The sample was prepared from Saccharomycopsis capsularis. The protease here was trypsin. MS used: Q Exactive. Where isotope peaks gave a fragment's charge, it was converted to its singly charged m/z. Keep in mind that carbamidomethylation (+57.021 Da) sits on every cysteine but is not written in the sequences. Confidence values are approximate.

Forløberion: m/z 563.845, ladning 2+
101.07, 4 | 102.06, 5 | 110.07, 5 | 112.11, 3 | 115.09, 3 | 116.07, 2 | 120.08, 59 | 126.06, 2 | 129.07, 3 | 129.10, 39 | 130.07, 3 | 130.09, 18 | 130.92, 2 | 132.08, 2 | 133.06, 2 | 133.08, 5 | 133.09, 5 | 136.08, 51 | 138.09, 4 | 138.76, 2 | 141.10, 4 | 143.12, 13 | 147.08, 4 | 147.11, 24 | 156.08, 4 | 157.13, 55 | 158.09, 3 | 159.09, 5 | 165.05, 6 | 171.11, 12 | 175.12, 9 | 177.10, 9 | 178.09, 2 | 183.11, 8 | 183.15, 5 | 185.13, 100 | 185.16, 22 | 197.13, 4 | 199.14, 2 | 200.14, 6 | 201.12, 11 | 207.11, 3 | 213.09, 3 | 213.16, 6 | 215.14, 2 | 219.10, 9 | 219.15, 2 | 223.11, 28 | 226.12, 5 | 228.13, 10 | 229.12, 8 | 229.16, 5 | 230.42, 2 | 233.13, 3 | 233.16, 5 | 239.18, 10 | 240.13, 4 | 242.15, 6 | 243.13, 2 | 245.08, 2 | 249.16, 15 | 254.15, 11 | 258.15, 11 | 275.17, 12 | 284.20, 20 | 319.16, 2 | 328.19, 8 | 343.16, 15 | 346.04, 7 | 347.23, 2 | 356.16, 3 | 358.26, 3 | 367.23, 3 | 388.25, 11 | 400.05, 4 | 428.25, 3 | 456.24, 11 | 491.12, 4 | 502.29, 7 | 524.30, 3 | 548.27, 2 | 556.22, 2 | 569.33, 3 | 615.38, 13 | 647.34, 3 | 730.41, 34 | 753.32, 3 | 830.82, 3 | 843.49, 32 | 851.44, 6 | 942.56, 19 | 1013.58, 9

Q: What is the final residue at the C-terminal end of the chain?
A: Lysine (K)

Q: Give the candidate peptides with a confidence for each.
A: IAVLDINLQK
Assignment confidence: secure

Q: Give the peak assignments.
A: imm(Q) 101.07, y1-H2O+ 129.10, y1-NH3+ 130.09, y1+ 147.11, a2+ 157.13, b2+ 185.13, y2-NH3+ 258.15, y2+ 275.17, b3+ 284.20, internal-VLD 328.19, internal-DIN 343.16, y3+ 388.25, internal-LDIN 456.24, y4+ 502.29, y5+ 615.38, y6+ 730.41, y7+ 843.49, y8+ 942.56, y9+ 1013.58

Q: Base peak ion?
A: Identity of m/z 185.13: b2+ - the first 2 residues (IA), charge 1+.

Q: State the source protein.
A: T-complex protein 1 subunit alpha (DASC09_004900, A0AAV5QFC7, Saccharomycopsis crataegensis), residues 242 to 251.